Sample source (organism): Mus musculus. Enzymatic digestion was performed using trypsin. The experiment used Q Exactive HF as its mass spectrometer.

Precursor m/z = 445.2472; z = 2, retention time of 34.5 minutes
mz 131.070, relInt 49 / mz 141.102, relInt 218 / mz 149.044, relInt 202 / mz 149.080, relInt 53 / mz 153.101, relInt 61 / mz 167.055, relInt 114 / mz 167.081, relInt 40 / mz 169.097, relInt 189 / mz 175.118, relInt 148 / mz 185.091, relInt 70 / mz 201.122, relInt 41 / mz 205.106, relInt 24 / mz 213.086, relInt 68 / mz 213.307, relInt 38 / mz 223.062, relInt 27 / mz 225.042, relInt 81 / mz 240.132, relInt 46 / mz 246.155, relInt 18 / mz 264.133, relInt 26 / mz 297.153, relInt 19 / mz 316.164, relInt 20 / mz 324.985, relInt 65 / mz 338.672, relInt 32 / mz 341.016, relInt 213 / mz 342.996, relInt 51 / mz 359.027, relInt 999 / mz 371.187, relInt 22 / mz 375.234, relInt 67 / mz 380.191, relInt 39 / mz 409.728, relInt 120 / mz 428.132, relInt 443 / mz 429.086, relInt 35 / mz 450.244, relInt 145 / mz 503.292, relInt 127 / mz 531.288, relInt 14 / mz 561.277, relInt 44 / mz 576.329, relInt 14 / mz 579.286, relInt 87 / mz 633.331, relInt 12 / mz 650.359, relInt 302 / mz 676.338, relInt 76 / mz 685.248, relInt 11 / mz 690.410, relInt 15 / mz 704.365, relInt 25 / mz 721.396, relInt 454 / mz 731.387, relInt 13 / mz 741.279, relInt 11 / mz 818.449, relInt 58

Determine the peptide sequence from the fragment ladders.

Precursor record: m/z 445.2472 | charge 2+ | neutral mass 888.480 Da.

y series (read from the C-terminus; start 19.018, water plus a proton):
y1 175.118: +156.100 = R
y3 375.234: +200.116 = a gap that fits L/I + S, or T + V (order open)
y4 503.292: +128.058 = Q
y5 650.359: +147.067 = F
y6 721.396: +71.037 = A
y7 818.449: +97.053 = P
The gap from the last y ion to the whole peptide (MH+) is 71.04, which corresponds to A

Reading the b ions from the N-terminus, with a proton (1.007) as the start:
b2 169.097: +168.090 = a gap that fits A + P (order open)
b3 240.132: +71.035 = A

That gives APAFQ[gap 200.116]R; these steps do not settle the rest.

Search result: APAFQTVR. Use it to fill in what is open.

200.116 = TV (calculated 200.116)
Whole peptide: calculated 888.482 Da, measured 888.480.

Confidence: 99%
Peaks accounted for:
* 141.102 = a2
* 169.097 = b2
* 175.118 = y1
* 240.132 = b3
* 316.164 = int PAF
* 375.234 = y3
* 409.728 = y7²⁺
* 503.292 = y4
* 633.331 = y5-NH3
* 650.359 = y5
* 704.365 = y6-NH3
* 721.396 = y6
* 818.449 = y7